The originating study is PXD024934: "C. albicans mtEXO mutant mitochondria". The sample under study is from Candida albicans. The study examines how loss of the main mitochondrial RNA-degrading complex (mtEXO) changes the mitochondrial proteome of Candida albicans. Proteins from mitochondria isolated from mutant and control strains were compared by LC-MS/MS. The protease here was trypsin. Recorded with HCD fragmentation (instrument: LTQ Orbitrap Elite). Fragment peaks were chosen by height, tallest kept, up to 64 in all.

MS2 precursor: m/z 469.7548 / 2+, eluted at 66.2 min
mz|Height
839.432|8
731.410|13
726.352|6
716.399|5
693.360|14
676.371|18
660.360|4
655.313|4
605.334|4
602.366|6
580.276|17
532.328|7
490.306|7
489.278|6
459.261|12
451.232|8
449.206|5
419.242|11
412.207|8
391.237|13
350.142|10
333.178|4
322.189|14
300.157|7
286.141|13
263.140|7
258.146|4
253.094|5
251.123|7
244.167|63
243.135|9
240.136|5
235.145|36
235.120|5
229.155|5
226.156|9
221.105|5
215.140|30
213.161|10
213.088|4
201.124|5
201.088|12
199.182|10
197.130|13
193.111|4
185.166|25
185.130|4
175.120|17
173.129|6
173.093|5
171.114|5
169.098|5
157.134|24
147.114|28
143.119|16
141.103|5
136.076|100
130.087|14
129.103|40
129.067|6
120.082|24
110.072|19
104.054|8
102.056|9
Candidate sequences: {"VYADVFPK": "secure, 99%"}
Modified residues: none
Theoretical neutral mass: 937.4909 Da
Precursor mass error: +4.4 ppm
Observed mass: 937.495 Da
What each peak is: y1 (147.11); y2 (244.17); y3 (391.24); y4 (490.31); y5 (605.33); y6 (676.37); y7 (839.43); b2 (263.14); b4 (449.21); y1-H2O (129.10); y1-NH3 (130.09); y2-H2O (226.16); a2 (235.15); internal ADV (286.14); imm F (120.08); imm Y (136.08)